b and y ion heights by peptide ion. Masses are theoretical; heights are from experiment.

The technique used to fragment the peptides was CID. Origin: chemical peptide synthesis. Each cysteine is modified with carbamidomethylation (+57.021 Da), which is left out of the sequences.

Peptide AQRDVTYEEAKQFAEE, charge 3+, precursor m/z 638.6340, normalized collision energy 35
200.103	1	b2
236.119	1	b4++
277.103	4	y2
336.177	1	b6++
348.140	4	y3
356.204	1	b3
376.185	1	y6++
411.703	1	y7++
417.709	1	b7++
471.231	1	b4
476.225	1	y8++
482.230	2	b8++
495.209	2	y4
540.746	1	y9++
546.751	13	b9++
570.299	1	b5
582.270	7	b10++
622.278	1	y10++
623.267	4	y5
646.318	1	b11++
671.347	2	b6
710.347	7	b12++
722.336	1	y12++
751.362	3	y6
783.881	35	b13++
819.400	34	b14++
822.399	2	y7
834.410	3	b7
883.921	100	b15++
951.442	2	y8
963.453	1	b8
1080.484	1	y9
1092.496	1	b9
1163.533	2	b10
1243.548	1	y10
1291.628	1	b11

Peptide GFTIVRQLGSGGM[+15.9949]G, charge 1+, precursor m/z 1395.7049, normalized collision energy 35
419.229	5	b4
518.297	3	b5
594.255	7	y7
674.398	100	b6
722.314	10	y8
802.457	19	b7
878.415	6	y9
915.541	33	b8
972.562	54	b9
977.483	1	y10
1059.595	41	b10
1090.567	12	y11
1116.616	9	b11
1173.637	24	b12
1191.615	24	y12
1320.673	57	b13
1338.683	12	y13

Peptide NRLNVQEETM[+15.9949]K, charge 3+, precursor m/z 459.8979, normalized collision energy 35
136.079	1	b2++
147.113	4	y1
198.102	1	y3++
249.643	5	b4++
262.623	1	y4++
271.151	8	b2
294.148	3	y2
299.177	35	b5++
327.144	7	y5++
363.206	48	b6++
384.235	6	b3
391.173	43	y6++
395.196	18	y3
427.728	43	b7++
440.708	30	y7++
492.249	8	b8++
497.729	2	y8++
498.278	53	b4
524.238	45	y4
542.773	5	b9++
554.271	9	y9++
597.347	36	b5
616.290	17	b10++
632.322	2	y10++
653.281	100	y5
725.405	11	b6
781.340	23	y6
854.448	2	b7
880.408	1	y7
983.490	1	b8
994.451	1	y8

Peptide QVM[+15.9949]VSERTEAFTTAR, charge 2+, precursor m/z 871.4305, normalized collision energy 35
347.204	6	y3
375.170	3	b3
398.203	1	y7++
448.251	11	y4
474.234	6	b8++
474.238	6	b4
526.778	53	y9++
561.270	3	b5
574.274	4	b10++
591.299	9	y10++
595.320	17	y5
666.357	100	y6
684.349	11	y12++
690.313	7	b6
698.332	12	b12++
784.375	8	b14++
795.400	19	y7
807.401	42	y14++
846.414	17	b7
896.447	29	y8
947.461	6	b8
1052.548	41	y9
1076.504	35	b9
1147.541	9	b10
1181.591	1	y10
1268.623	2	y11
1294.610	9	b11
1395.657	3	b12
1496.705	2	b13
1567.742	18	b14

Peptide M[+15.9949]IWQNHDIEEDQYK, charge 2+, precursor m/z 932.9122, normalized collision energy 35
261.127	1	b2
310.176	12	y2
438.235	22	y3
447.206	16	b3
520.233	1	y8++
527.742	1	b8++
553.262	30	y4
575.265	7	b4
588.762	3	y9++
592.264	3	b9++
645.784	2	y10++
656.785	5	b10++
682.304	34	y5
689.308	6	b5
709.813	4	y11++
714.298	10	b11++
778.328	12	b12++
802.852	100	y12++
811.347	38	y6
826.366	17	b6
859.394	18	y13++
859.859	18	b13++
924.431	65	y7
941.393	11	b7
1039.458	41	y8
1054.477	32	b8
1176.517	52	y9
1183.520	34	b9
1290.560	58	y10
1312.563	26	b10
1418.618	17	y11
1427.590	49	b11
1555.648	18	b12
1604.698	19	y12
1717.782	1	y13
1718.712	7	b13

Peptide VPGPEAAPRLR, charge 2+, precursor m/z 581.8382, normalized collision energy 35
175.119	3	y1
197.128	2	b2
254.150	1	b3
288.203	3	y2
306.701	1	y5++
342.219	7	y6++
351.203	1	b4
438.240	1	b9++
444.304	1	y3
455.267	27	y8++
480.245	7	b5
483.778	84	y9++
494.782	2	b10++
532.304	100	y10++
541.357	8	y4
551.282	7	b6
612.394	4	y5
622.320	2	b7
683.431	16	y6
719.372	1	b8
812.474	1	y7
875.473	4	b9
909.526	4	y8
966.548	9	y9
988.557	9	b10
1063.601	1	y10

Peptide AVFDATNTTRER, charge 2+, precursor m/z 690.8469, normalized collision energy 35
304.162	5	y2
318.181	2	b3
388.704	3	y6++
433.208	5	b4
460.263	1	y3
474.746	100	y8++
504.245	5	b5
532.260	10	y9++
539.270	1	b10++
605.293	6	b6
605.794	5	y10++
655.328	1	y11++
662.358	4	y5
719.336	2	b7
776.401	2	y6
820.384	1	b8
877.449	3	y7
921.431	2	b9
948.486	2	y8
1077.532	7	b10
1206.575	17	b11
1210.581	1	y10

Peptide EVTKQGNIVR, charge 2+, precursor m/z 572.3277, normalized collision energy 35
175.119	15	y1
229.118	6	b2
274.187	13	y2
279.672	1	y5++
293.663	1	b5++
322.174	4	b6++
330.166	4	b3
343.701	1	y6++
387.271	9	y3
407.748	27	y7++
458.261	98	b4
458.272	98	y8++
485.272	7	b9++
501.314	11	y4
507.806	50	y9++
558.336	100	y5

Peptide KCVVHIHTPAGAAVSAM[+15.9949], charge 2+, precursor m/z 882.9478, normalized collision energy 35
289.133	1	b2
324.122	4	y3
388.201	4	b3
423.191	6	y4
487.270	6	b4
488.263	2	b8++
494.228	3	y5
565.265	2	y6
571.287	1	y12++
572.308	2	b10++
600.819	2	b11++
622.286	5	y7
624.329	10	b5
636.338	6	b12++
639.817	1	y13++
671.856	23	b13++
689.351	3	y14++
693.324	1	y8
721.390	71	b14++
737.413	31	b6
764.906	29	b15++
790.376	50	y9
800.425	94	b16++
818.900	36	y16++
874.472	100	b7
891.424	6	y10
975.519	64	b8
1028.483	27	y11
1072.572	2	b9
1141.567	12	y12
1143.609	10	b10
1200.631	4	b11
1271.668	10	b12
1278.626	12	y13
1342.705	13	b13
1377.694	5	y14
1441.773	18	b14
1476.763	2	y15
1528.805	1	b15
1599.842	1	b16
1636.793	1	y16

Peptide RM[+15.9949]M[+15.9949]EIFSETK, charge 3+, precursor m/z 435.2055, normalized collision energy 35
147.113	5	y1
189.105	1	y3++
226.093	2	b3++
248.160	3	y2
290.615	24	b4++
304.144	2	b2
306.155	27	y5++
347.157	71	b5++
362.697	6	y6++
377.203	4	y3
420.691	41	b6++
427.219	66	y7++
451.179	1	b3
464.207	25	b7++
464.235	25	y4
500.736	4	y8++
528.728	2	b8++
574.254	2	y9++
579.252	8	b9++
580.222	35	b4
611.304	100	y5
693.306	11	b5
724.388	7	y6
853.430	1	y7

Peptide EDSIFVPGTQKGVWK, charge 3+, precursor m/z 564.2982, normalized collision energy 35
245.077	2	b2
245.145	2	y4++
309.192	1	y5++
332.109	1	b3
333.192	1	y2
373.221	1	y6++
423.745	1	y7++
432.261	1	y3
445.193	5	b4
452.256	1	y8++
489.282	1	y4
500.782	100	y9++
550.317	80	y10++
592.261	1	b5
617.377	1	y5
623.851	99	y11++
630.317	1	b12++
680.393	6	y12++
691.330	1	b6
723.909	7	y13++
745.436	1	y6
772.891	1	b14++
781.422	1	y14++
845.404	1	b8
846.483	1	y7
946.452	1	b9
1000.557	1	y9
1202.605	1	b11

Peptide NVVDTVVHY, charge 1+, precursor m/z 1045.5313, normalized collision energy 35
313.187	4	b3
319.140	19	y2
418.208	28	y3
428.214	7	b4
517.277	7	y4
529.262	13	b5
618.325	24	y5
628.330	38	b6
727.398	44	b7
733.352	17	y6
832.420	13	y7
864.457	100	b8
931.488	2	y8

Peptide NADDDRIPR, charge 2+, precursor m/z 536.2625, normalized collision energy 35
175.119	7	y1
186.087	4	b2
271.182	81	y4++
272.172	27	y2
301.114	2	b3
328.696	100	y5++
344.138	1	b6++
385.256	18	y3
386.209	65	y6++
400.680	1	b7++
416.141	2	b4
443.723	14	y7++
449.207	1	b8++
479.241	7	y8++
531.168	1	b5
541.357	1	y4
656.384	3	y5
687.269	10	b6
771.411	2	y6
800.353	15	b7
886.438	1	y7
897.406	5	b8
957.475	1	y8